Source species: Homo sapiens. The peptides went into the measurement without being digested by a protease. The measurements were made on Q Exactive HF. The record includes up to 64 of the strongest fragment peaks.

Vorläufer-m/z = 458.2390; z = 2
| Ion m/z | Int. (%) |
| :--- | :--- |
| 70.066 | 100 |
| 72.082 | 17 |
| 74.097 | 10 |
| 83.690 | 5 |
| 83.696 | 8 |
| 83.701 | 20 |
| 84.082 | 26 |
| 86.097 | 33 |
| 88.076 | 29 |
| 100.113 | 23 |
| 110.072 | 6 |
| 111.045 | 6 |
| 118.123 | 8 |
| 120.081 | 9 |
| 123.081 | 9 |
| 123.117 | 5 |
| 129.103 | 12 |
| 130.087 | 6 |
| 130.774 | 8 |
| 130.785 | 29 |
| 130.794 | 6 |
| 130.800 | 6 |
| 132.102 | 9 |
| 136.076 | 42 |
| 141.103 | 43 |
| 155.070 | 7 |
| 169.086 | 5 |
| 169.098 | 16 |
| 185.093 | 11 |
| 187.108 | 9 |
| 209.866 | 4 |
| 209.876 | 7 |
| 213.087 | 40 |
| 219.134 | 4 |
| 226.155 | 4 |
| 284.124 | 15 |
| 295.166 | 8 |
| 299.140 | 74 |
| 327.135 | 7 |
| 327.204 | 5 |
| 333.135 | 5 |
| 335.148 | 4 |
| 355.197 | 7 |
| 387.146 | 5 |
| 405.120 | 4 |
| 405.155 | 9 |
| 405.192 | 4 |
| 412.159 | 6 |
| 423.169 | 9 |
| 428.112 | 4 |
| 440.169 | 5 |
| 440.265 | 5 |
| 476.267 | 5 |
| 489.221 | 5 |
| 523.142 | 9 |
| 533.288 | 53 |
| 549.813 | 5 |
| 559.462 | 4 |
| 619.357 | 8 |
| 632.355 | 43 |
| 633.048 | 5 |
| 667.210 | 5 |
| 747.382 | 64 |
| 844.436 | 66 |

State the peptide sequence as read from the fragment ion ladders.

Precursor at m/z 458.2390 and 2+, hence neutral mass 914.463 Da.

From the C-terminus, the y series, with water plus one proton (19.018) as its origin:
y1 132.102: +113.084 = L/I
y(n) 476.267: +344.165 = residues not identified by this step
y(n) 533.288: +57.021 = G
y(n) 632.355: +99.067 = V
y(n) 747.382: +115.027 = D
y(n) 844.436: +97.054 = P
Subtract the last y ion from the whole peptide (MH+): 71.03 = A

Beginning at a proton (1.007), read the b ions from the N-terminus:
b2 169.098: +168.091 = possibly A + P
b3 284.124: +115.026 = D

Sequence with mass gaps: APDVG(344.165 Da)L. I and L are not distinguished.

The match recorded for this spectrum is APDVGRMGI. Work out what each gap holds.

The gap of 344.165 is RMG, calculated 344.163.
Calculated mass 914.464 Da; observed 914.463 Da.

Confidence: 99%
Interpreted peaks:
P immonium	70.066
V immonium	72.082
L/I immonium	86.097
y(1)	132.102
a(2)	141.103
b(2)	169.098
PD-CO internal	185.093
PD internal	213.087
b(3)	284.124
y(4)	476.267
y(5)	533.288
y(6)	632.355
y(7)	747.382
y(8)	844.436